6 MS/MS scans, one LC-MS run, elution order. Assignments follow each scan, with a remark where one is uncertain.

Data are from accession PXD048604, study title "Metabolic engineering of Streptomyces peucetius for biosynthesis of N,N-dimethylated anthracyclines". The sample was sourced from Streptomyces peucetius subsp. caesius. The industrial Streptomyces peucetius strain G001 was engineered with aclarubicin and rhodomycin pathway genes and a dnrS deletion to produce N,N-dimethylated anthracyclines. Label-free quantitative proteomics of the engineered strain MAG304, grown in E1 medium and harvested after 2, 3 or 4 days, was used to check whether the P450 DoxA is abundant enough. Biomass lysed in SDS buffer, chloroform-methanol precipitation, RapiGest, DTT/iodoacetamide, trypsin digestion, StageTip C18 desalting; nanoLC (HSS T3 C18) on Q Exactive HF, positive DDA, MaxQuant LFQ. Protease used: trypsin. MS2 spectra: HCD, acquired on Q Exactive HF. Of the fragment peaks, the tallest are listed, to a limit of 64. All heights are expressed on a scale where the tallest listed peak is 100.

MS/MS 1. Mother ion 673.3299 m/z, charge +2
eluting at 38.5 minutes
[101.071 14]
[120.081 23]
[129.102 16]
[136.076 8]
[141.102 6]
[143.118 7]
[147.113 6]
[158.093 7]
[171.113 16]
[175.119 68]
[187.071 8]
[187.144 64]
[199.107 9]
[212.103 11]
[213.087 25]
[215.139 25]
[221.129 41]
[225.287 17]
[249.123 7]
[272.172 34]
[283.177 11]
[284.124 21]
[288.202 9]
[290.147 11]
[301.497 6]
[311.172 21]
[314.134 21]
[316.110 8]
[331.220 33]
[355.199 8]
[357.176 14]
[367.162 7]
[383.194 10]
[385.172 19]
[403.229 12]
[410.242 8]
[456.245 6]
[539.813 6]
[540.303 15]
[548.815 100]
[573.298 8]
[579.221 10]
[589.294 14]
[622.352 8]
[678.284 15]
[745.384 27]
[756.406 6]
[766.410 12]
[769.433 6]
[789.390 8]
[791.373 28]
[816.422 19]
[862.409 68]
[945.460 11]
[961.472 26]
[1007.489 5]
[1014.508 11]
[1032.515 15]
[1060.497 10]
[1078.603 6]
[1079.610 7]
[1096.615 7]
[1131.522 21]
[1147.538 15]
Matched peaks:
158.093: y1-17
171.113: a2
175.119: y1
199.107: b2
284.124: PDA internal
290.147: y2
314.134: b3
357.176: a4
367.162: b4-18
383.194: PDAV internal
385.172: b4
579.221: y4
678.284: y5
791.373: y6
862.409: y7
961.472: y8
1014.508: y9-18
1032.515: y9
1147.538: y10
Sequences that fit:
* TPDAVALVC(cam)EDR: good, 90%
Mods: carbamidomethylation on C9 | Observed mass: 1344.645 Da | Residues the ladder does not order: T1-P2, C9-E10

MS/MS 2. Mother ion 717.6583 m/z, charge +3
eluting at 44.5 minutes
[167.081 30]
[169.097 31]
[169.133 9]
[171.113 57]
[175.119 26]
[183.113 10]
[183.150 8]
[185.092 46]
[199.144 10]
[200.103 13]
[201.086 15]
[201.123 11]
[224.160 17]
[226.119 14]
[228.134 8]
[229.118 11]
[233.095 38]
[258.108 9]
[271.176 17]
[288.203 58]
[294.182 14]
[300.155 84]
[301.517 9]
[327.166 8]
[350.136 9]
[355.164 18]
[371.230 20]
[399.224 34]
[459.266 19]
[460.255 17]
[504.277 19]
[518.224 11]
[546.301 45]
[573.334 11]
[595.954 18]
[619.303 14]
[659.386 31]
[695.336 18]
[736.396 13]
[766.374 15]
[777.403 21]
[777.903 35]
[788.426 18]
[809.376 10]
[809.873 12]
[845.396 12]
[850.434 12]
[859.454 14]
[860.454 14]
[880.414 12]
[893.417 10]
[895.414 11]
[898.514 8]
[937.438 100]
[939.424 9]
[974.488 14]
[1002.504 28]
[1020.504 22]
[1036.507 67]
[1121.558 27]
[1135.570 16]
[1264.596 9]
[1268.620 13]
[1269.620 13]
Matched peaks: no assignments
Sequences that fit: unknown
Observed mass: 2149.953 Da
Part of the spectrum fits: VAEVVGNFDTDLR [z=2] - b2 171.113, y1 175.119, y2 288.203, b3 300.155, b4 399.224, y4 504.277, y5 619.303, y6 766.374, y7 880.414, y8 937.438, y9 1036.507, y10 1135.570

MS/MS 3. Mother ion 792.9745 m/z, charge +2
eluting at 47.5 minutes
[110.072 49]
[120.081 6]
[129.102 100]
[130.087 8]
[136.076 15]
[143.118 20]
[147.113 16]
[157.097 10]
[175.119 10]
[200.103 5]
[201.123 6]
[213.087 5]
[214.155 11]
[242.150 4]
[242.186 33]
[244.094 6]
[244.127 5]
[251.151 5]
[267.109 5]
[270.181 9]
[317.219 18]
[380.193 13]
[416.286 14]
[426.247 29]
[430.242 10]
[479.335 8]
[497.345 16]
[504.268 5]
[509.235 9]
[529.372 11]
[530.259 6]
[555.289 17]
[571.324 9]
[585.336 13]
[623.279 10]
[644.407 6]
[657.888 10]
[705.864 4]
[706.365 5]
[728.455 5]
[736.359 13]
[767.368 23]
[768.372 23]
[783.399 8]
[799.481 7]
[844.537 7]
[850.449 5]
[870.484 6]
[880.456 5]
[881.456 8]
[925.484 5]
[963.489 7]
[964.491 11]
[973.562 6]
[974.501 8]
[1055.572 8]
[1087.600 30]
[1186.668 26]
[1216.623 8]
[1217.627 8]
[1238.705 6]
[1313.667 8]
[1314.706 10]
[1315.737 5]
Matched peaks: no assignments
Sequences that fit: no confident match
Observed mass: 1583.934 Da

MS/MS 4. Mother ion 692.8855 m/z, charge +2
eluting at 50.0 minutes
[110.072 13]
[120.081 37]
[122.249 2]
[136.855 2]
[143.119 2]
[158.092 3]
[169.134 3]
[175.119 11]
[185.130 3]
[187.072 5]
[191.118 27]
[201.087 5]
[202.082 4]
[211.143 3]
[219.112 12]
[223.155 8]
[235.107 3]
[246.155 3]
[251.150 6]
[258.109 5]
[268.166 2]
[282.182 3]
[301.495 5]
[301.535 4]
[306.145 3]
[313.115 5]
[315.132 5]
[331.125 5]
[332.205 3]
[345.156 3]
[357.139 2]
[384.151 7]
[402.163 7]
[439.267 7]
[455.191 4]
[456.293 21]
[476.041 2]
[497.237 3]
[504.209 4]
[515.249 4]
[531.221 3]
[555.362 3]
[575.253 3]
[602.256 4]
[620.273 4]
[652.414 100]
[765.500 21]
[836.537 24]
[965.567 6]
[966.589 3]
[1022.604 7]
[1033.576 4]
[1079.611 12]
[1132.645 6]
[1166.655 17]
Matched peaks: no assignments
Sequences that fit: unassigned
Observed mass: 1383.756 Da

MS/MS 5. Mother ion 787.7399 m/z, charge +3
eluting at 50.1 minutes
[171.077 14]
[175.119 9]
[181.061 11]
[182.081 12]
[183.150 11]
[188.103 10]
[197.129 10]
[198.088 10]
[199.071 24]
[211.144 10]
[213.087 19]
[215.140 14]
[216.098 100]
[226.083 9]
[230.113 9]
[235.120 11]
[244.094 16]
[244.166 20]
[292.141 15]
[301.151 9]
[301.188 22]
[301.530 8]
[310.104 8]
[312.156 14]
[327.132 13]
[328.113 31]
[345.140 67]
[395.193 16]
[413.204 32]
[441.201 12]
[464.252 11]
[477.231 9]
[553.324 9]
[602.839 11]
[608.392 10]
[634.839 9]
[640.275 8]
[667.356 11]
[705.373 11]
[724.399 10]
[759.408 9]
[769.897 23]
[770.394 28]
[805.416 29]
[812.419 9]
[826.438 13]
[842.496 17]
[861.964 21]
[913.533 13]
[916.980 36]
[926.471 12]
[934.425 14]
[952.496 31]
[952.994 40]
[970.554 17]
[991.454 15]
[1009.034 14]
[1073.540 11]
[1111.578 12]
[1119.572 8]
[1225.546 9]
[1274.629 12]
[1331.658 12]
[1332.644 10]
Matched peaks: no assignments
Sequences that fit: none found
Observed mass: 2360.198 Da

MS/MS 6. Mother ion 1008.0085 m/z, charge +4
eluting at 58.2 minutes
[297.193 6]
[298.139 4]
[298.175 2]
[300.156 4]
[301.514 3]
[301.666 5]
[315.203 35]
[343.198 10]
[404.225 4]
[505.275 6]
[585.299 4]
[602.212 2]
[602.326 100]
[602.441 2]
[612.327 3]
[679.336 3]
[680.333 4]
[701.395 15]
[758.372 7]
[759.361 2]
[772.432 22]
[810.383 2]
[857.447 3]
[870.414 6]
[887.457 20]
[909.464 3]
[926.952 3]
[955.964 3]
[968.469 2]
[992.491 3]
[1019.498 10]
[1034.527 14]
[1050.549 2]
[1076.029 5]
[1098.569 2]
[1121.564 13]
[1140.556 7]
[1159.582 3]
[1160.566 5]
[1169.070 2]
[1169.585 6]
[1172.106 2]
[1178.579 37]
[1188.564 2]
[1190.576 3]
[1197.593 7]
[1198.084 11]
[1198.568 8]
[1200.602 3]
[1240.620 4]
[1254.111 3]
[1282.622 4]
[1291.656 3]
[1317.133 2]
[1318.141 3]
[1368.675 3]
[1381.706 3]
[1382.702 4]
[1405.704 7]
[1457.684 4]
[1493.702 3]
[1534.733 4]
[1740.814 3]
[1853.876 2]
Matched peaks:
298.175: VPT internal
300.156: ADL internal
301.666: y6^2
315.203: a4
343.198: b4
404.225: y4
505.275: y5
585.299: y6-17
602.326: y6
701.395: y7
759.361: y16-17^2
772.432: y8
887.457: y9
1034.527: y10
1121.564: y11
1160.566: y12-18
1178.579: y12
1291.656: y13
1405.704: y15
1534.733: y16
Sequences that fit:
* ATGLPGEGPQVM(ox)VIHHEQADLGQLEGGIGSFDAVPTGTAR: good, 90%
Mods: oxidation on M12 | Observed mass: 4028.005 Da | Residues the ladder does not order: A1-L4, P5-L24, G37-R40